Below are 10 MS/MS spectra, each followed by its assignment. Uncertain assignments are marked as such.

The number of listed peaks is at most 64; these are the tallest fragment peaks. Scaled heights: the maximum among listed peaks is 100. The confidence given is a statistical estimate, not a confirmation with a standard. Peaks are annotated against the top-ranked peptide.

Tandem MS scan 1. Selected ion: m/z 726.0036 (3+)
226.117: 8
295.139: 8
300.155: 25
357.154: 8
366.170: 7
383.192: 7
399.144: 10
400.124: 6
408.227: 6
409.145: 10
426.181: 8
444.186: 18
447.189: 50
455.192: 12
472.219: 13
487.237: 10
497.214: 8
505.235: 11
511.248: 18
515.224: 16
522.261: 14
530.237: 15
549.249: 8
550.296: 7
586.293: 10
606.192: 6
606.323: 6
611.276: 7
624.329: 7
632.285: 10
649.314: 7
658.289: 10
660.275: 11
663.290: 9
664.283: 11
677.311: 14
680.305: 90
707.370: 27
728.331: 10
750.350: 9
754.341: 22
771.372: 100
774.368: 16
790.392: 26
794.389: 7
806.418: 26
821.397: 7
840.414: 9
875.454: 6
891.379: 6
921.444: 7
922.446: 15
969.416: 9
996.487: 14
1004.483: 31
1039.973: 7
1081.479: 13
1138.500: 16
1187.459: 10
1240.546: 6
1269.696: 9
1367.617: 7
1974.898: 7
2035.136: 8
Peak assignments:
- 408.23: y3 +NFK
- 522.26: y4 +N
- 806.42: y7 +GNL
- 921.44: y8 +N[+0.9840]
- 1081.48: y9 +C[+57.0215]
- 1138.50: y10 +G
- 750.35: y13²⁺ +LFT
- 530.24: b4
- 677.31: b5 +F
- 790.39: b6 +L
- 505.24: y4-NH3
- 611.28: y11-H2O²⁺
- 399.14: b3-H2O
- 400.12: b3-NH3
- 660.28: b5-NH3
- 649.31: a5
- 549.25: int(C[+57.0215]QIF)
Leading candidate: QC[+57.0215]QIFLFTGC[+57.0215]N[+0.9840]GNLNNFK (confidence 99%)
Modified residues: carbamidomethylation on C2, carbamidomethylation on C10 and deamidation on N11
Calculated monoisotopic mass: 2174.9877 Da
Share of listed intensity explained: 22%
Observed mass: 2174.989 Da

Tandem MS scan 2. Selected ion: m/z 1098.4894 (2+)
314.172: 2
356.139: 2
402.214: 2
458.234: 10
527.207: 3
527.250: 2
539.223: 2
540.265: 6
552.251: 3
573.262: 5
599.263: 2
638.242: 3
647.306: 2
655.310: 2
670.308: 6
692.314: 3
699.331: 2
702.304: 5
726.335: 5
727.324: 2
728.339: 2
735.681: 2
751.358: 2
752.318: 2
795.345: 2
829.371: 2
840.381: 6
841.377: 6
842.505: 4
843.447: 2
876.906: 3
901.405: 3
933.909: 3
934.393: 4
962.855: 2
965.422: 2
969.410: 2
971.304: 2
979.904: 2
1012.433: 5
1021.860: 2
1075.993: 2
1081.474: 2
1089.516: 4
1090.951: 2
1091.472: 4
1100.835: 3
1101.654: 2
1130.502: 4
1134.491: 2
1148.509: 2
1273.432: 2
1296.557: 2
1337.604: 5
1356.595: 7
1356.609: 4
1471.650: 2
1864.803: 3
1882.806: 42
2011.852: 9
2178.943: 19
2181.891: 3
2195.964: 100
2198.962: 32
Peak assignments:
- 458.23: y4
- 573.26: y5 +N[+0.9840]
- 702.30: y6 +E
- 901.41: y8 +AQ
- 1356.61: y12
- 1882.81: y17
- 2011.85: y18 +E
- 314.17: b3 +ALE
- 540.27: b5 +PE
- 726.34: b7 +EG
- 840.38: b8 +N
- 1012.43: y9-H2O
- 727.32: y13-NH3²⁺
- 1864.80: y17-H2O
- 1148.51: b11-H2O
- 2195.96: precursor
- 527.25: int(PQTEA)
- 655.31: int(PQTEAQ)
Leading candidate: ALEPEEGNPQTEAQEN[+0.9840]GPER (confidence 90%)
Modified residues: deamidation on N16
Calculated monoisotopic mass: 2194.9614 Da
Share of listed intensity explained: 55%
Observed mass: 2194.964 Da

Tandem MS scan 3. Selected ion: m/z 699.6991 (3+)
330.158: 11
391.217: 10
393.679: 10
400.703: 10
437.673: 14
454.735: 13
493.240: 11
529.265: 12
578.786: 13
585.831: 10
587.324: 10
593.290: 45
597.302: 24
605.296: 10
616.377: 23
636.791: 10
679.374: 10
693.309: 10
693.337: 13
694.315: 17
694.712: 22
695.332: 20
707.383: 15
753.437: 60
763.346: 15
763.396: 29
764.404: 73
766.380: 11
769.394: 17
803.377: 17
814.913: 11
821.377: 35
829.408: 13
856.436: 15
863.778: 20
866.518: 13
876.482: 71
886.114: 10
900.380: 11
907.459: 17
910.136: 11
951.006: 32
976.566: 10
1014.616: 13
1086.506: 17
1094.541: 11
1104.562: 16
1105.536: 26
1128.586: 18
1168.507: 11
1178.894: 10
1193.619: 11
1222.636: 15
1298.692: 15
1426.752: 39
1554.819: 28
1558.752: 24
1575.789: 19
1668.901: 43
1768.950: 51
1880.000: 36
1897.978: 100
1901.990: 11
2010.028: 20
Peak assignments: no assignments
Leading candidate: no confident match
Observed mass: 2096.075 Da

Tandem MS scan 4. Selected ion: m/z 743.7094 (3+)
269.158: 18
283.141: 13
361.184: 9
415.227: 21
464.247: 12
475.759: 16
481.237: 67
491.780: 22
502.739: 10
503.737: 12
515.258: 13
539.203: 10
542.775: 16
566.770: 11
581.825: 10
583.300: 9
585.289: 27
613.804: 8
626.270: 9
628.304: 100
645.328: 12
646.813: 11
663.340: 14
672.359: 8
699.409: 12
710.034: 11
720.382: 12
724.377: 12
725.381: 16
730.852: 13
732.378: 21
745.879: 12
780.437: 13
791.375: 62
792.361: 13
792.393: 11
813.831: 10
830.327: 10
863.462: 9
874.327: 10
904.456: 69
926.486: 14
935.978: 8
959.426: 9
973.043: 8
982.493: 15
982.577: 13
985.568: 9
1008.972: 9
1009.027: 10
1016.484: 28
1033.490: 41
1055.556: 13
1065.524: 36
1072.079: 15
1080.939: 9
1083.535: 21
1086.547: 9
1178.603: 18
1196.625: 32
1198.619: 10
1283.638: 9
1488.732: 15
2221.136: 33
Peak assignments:
- 269.16: y2 +HL
- 481.24: y4 +PD
- 628.30: y5 +F
- 791.38: y6 +Y
- 904.46: y7 +L
- 1033.49: y8 +E
- 1488.73: y13
- 982.49: b10
- 1083.54: b11 +T
- 1196.63: b12 +L
- 663.34: b13²⁺ +E
- 1065.52: b11-H2O
- 1178.60: b12-H2O
- 792.39: b15-H2O²⁺
- 585.29: int(PSGTLE)
Leading candidate: EATRPSVPSGTLELYFPDHL (confidence 90%)
Modified residues: none
Calculated monoisotopic mass: 2228.1113 Da
Share of listed intensity explained: 47%
Observed mass: 2228.106 Da
Specificity: one end was not made by the enzyme

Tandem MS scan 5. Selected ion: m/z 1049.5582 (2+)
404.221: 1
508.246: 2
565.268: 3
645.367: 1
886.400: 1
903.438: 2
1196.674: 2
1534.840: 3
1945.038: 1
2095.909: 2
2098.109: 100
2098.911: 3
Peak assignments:
- 404.22: y4
- 645.37: y7 +AGL
- 508.25: b6
- 565.27: b7 +G
- 903.44: b11
- 886.40: b11-NH3
Leading candidate: GPPGAQGPPGSP[+15.9949]GPLGIAGLTGAR (confidence 35%)
Observed mass: 2097.102 Da

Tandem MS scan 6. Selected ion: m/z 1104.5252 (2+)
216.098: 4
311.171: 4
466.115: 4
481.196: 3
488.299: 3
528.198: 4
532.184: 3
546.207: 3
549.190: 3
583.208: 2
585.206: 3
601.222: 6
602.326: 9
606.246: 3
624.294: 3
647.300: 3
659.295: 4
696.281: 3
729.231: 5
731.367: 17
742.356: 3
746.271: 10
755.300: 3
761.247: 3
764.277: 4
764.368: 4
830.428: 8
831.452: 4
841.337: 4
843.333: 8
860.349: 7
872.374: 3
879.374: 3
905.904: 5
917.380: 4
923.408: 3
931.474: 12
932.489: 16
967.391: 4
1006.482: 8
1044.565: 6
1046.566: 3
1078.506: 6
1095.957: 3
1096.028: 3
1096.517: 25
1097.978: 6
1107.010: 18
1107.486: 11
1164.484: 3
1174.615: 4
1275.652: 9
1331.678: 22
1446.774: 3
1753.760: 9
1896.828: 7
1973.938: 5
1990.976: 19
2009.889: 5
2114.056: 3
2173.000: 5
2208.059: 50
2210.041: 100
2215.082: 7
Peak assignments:
- 602.33: y5
- 731.37: y6 +E
- 830.43: y7 +V
- 931.47: y8 +T
- 1044.57: y9 +I
- 1331.68: y12 +GTE
- 549.19: b4
- 764.28: b6 +NT
- 1164.48: b10
- 746.27: b6-H2O
- 860.35: b7-NH3
- 917.38: b8-NH3
- 1096.03: precursor-NH3²⁺
Leading candidate: W[+31.9898]NTDNTLGTEITVEDQLAR (confidence 35%)
Observed mass: 2207.036 Da

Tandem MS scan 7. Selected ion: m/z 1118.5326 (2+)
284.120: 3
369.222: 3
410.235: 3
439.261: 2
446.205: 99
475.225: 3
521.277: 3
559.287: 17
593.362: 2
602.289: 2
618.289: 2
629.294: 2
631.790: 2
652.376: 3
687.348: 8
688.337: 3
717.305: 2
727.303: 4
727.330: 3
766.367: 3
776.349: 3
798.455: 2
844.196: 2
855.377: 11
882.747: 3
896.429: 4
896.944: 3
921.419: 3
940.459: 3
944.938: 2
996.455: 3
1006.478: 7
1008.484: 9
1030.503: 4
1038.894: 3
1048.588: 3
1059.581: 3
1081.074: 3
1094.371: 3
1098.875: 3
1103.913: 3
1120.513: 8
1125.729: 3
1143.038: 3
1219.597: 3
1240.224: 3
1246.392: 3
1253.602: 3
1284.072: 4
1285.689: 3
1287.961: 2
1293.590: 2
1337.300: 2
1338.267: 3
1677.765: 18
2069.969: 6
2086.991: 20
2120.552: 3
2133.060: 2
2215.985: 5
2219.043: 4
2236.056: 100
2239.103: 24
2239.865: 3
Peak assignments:
- 446.21: y4
- 559.29: y5 +L
- 687.35: y6 +Q
- 727.30: b6
- 855.38: b7 +Q
- 1677.77: b14
- 1008.48: b17²⁺ +LPQ
- 2086.99: b18 +A
- 2069.97: b18-NH3
- 2236.06: precursor
Leading candidate: EQQHFGQPSSYFLQLPQAM (confidence 90%)
Modified residues: none
Calculated monoisotopic mass: 2235.0419 Da
Share of listed intensity explained: 61%
Observed mass: 2235.051 Da
Specificity: one end was not made by the enzyme

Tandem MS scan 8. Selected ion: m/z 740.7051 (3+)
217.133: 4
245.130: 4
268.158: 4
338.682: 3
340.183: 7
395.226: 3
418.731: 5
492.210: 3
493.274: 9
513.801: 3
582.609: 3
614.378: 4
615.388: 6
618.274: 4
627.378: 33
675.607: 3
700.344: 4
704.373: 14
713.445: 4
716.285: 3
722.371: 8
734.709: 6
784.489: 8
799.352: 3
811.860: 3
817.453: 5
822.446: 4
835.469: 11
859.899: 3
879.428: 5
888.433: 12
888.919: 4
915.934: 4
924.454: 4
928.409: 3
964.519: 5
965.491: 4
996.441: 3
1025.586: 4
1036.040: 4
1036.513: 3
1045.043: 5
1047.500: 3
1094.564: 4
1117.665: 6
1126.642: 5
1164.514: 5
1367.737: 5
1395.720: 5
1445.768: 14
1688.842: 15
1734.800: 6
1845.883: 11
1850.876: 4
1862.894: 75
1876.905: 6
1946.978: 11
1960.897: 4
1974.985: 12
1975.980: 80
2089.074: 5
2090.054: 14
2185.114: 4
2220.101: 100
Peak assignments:
- 614.38: y6
- 713.45: y7 +V
- 784.49: y8 +A
- 1688.84: y15
- 888.43: y16²⁺ +S
- 1862.89: y17 +S
- 1975.98: y18 +I
- 2089.07: y19 +L
- 1045.04: y19²⁺
- 245.13: b2 +ML
- 1960.90: b18
- 879.43: y16-H2O²⁺
- 1845.88: y17-NH3
- 1036.04: y19-H2O²⁺
- 1036.51: y19-NH3²⁺
- 217.13: a2
- 734.71: precursor-H2O³⁺
- 2220.10: precursor
Leading candidate: MLISSEDVLHSWAVPSLGLK + a calcium ion in place of two protons (+37.947 Da) (site open) (confidence 30%)
Observed mass: 2219.093 Da

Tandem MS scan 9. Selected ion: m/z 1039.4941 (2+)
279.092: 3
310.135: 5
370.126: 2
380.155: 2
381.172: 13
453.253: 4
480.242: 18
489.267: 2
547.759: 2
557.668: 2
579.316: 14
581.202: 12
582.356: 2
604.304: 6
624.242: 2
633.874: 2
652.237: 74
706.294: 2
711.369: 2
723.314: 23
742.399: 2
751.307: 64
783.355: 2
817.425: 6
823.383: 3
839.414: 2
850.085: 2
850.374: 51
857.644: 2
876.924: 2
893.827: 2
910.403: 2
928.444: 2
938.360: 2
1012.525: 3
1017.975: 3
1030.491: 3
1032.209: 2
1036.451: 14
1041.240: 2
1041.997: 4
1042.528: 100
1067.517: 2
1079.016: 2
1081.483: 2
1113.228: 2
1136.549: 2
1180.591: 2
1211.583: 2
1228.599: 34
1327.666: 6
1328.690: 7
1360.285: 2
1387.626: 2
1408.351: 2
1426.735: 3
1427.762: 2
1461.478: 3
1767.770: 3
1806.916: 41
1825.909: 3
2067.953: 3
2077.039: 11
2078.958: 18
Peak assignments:
- 604.30: y5
- 817.43: y7 +NV
- 1042.53: y9 +PQ
- 1228.60: y10 +W
- 1327.67: y11 +V
- 1426.74: y12 +V
- 1806.92: y16
- 581.20: b5
- 652.24: b6 +A
- 751.31: b7 +V
- 850.37: b8 +V
- 1036.45: b9 +W
- 928.44: y8-NH3
- 1211.58: y10-NH3
- 624.24: a6
- 723.31: a7
- 1030.49: precursor-H2O²⁺
- 480.24: int(PPDAV)
- 579.32: int(PPDAVV)
Leading candidate: C[+57.0215]Q[-17.0265]PPDAVVWPQNVDQVSR (confidence 40%)
Observed mass: 2076.974 Da

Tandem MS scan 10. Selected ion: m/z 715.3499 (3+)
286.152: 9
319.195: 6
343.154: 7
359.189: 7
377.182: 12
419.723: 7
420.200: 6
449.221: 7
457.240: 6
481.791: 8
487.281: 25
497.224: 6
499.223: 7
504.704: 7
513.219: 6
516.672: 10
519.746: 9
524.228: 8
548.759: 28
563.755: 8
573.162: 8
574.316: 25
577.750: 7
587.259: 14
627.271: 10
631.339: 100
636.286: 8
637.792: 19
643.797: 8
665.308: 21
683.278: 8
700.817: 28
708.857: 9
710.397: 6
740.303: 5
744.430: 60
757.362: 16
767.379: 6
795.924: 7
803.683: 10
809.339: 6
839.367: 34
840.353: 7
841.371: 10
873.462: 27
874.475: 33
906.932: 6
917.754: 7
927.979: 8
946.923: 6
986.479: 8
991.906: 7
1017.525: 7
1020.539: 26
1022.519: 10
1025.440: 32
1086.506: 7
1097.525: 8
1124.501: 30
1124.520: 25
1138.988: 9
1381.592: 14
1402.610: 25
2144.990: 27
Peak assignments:
- 319.20: y3 +TAK
- 487.28: y5 +PA
- 574.32: y6 +S
- 631.34: y7 +G
- 744.43: y8 +I
- 873.46: y9 +E
- 1020.54: y10 +F
- 927.98: y18²⁺
- 683.28: b7
- 740.30: b8 +G
- 839.37: b9 +V
- 1025.44: b10 +W
- 513.22: b10²⁺
- 1124.52: b11 +V
- 636.29: b12²⁺ +F
- 700.82: b13²⁺ +E
- 757.36: b14²⁺ +I
- 504.70: b10-NH3²⁺
Leading candidate: SSN[+0.9840]AGHQGVWVFEIGSPATAK (confidence 90%)
Modified residues: deamidation on N3
Calculated monoisotopic mass: 2143.0334 Da
Share of listed intensity explained: 48%
Observed mass: 2143.028 Da

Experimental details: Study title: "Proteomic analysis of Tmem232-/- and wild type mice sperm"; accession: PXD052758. Derived from Mus musculus. Sperm lysed in 8 M urea with protease inhibitors, sonicated, BCA-quantified, trypsin-digested, TMT-labelled; UPLC coupled to timsTOF Pro; MaxQuant search against UniProt mouse. Protein digestion was performed with trypsin. Instrument for these spectra: timsTOF Pro. Peaks come from MaxQuant's processed lists, in which most multiply charged fragments are given as 1+.